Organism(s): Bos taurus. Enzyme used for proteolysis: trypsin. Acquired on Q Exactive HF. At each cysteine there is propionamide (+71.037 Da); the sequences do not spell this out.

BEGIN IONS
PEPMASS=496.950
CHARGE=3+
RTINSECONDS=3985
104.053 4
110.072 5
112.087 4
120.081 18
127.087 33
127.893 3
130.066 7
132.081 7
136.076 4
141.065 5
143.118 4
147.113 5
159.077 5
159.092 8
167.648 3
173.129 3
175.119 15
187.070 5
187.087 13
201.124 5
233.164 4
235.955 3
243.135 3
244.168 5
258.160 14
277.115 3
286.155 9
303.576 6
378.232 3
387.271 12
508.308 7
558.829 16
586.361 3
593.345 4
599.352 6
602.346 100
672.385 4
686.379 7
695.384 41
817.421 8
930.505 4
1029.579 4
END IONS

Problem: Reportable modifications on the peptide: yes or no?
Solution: Modifications to report: none.

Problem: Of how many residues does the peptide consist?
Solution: Length: 12 residues.

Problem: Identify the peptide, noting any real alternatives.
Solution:
  VWSTFLRPDLVR (99%)

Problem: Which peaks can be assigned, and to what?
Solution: 112.087 -> immonium R-NH3 | 120.081 -> immonium F | 159.092 -> immonium W | 175.119 -> y1 | 258.160 -> a2 | 286.155 -> b2 | 378.232 -> y6²⁺ | 387.271 -> y3 | 508.308 -> y8²⁺ | 558.829 -> y9²⁺ | 593.345 -> y10-H2O²⁺ | 599.352 -> y5 | 602.346 -> y10²⁺ | 686.379 -> y11-H2O²⁺ | 695.384 -> y11²⁺

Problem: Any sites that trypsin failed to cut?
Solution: None were missed.

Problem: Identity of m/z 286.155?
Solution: That's b2 at m/z 286.155, in other words the first 2 residues (VW), charge 1+.

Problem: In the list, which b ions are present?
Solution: b2.